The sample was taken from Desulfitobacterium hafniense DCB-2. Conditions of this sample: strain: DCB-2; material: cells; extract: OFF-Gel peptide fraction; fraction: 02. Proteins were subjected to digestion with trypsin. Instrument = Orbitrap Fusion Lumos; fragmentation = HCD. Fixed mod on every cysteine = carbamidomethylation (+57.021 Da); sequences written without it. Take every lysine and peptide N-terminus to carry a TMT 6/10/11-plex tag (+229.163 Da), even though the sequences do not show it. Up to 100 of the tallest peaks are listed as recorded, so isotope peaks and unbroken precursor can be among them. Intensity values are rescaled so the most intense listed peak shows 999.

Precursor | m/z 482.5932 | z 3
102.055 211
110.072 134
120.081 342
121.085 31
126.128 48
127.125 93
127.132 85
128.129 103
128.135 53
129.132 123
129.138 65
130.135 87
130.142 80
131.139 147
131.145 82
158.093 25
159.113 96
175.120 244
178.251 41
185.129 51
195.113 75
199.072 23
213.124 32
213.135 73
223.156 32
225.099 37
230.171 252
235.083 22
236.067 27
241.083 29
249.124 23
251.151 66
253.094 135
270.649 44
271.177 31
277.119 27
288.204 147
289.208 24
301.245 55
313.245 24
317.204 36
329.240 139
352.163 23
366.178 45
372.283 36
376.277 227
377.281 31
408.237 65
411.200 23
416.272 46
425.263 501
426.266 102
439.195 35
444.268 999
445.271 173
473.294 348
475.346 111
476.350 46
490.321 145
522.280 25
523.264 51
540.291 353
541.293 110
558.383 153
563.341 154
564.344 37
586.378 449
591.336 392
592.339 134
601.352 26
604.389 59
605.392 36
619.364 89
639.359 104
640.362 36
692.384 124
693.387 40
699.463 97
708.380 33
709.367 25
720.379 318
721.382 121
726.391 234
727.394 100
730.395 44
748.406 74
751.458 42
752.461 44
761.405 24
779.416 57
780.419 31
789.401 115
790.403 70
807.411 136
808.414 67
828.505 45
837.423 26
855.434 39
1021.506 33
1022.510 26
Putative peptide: VDFESVDHLR (0.99)
Elemental formula: C61[13C]4H101N16[15N]O20 | Mass error: +4.4 ppm | Cleavages seen: 9 of 9 | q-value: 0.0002 | From protein: Oxidoreductase domain protein (Dhaf_2064, B8FRW3) | Protein positions: 294-303 | Observed mass: 1444.758 Da
Ions assigned: 102.055 (imm(E)) | 110.072 (imm(H)) | 120.081 (imm(F)) | 121.085 (imm(F) isotope) | 126.128 (tag reporter) | 127.125 (tag reporter) | 127.132 (tag reporter) | 128.129 (tag reporter) | 128.135 (tag reporter) | 129.132 (tag reporter) | 129.138 (tag reporter) | 130.135 (tag reporter) | 130.142 (tag reporter) | 131.139 (tag reporter) | 131.145 (tag reporter) | 158.093 (y1-NH3) | 175.120 (y1) | 213.135 (y3^2+) | 223.156 (int HL-CO) | 225.099 (int DH-CO) | 230.171 (intact tag) | 249.124 (int FE-CO) | 251.151 (int HL) | 253.094 (int DH) | 270.649 (y4^2+) | 271.177 (y2-NH3) | 277.119 (int FE) | 288.204 (y2) | 289.208 (y2 isotope) | 301.245 (a1) | 329.240 (b1) | 352.163 (int VDH) | 366.178 (int DHL) | 408.237 (y3-NH3) | 416.272 (a2) | 425.263 (y3) | 426.266 (y3 isotope) | 439.195 (int SVDH) | 444.268 (b2) | 445.271 (b2 isotope) | 522.280 (y4-H2O) | 523.264 (y4-NH3) | 540.291 (y4) | 541.293 (y4 isotope) | 563.341 (a3) | 564.344 (a3 isotope) | 591.336 (b3) | 592.339 (b3 isotope) | 639.359 (y5) | 640.362 (y5 isotope) | 692.384 (a4) | 693.387 (a4 isotope) | 708.380 (y6-H2O) | 709.367 (y6-NH3) | 720.379 (b4) | 721.382 (b4 isotope) | 726.391 (y6) | 727.394 (y6 isotope) | 779.416 (a5) | 780.419 (a5 isotope) | 789.401 (b5-H2O) | 790.403 (b5-H2O isotope) | 807.411 (b5) | 808.414 (b5 isotope) | 837.423 (y7-H2O) | 855.434 (y7) | 1021.506 (b7) | 1022.510 (b7 isotope)